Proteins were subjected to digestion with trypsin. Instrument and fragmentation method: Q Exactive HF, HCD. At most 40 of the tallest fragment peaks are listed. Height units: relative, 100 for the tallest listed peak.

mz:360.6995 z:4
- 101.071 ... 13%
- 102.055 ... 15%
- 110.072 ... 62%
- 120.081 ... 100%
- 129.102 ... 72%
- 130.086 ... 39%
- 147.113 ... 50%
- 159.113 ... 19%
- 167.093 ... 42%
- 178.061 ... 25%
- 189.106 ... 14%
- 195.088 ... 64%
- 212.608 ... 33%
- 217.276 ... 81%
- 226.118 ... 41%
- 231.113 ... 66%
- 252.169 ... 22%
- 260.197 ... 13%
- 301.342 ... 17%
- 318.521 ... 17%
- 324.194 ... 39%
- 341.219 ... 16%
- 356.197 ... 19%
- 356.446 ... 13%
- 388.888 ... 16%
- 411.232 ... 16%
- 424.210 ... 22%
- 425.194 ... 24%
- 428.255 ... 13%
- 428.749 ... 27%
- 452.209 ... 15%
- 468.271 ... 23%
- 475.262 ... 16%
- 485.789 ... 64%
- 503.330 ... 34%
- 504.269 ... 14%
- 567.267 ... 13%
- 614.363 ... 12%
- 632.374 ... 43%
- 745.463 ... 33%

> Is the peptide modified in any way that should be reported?
Nope.

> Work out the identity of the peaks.
101.071 is a1, 102.055 is Imm-E, 110.072 is Imm-H, 120.081 is Imm-F, 129.102 is y1-H2O, 130.086 is y1-NH3, 147.113 is y1, 167.093 is internal GH-CO, 195.088 is internal GH, 226.118 is internal PQ, 252.169 is y4++, 324.194 is y8+++, 356.197 is parent-H2O++++, 356.446 is parent-NH3++++, 388.888 is y10+++, 428.255 is y7-H2O++, 428.749 is y7-NH3++, 452.209 is b4-H2O, 485.789 is y8++, 503.330 is y4, 567.267 is b5, 614.363 is y5-H2O, 632.374 is y5, 745.463 is y6

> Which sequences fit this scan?
QFGHPQIETRVK
Conf.: 99%

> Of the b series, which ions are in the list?
b5.

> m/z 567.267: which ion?
The ion b5 accounts for m/z 567.267: the first 5 residues (QFGHP), charge 1+.

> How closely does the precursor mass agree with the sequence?
The theoretical value, m/z 360.6993, yields a relative error of +0.6 ppm.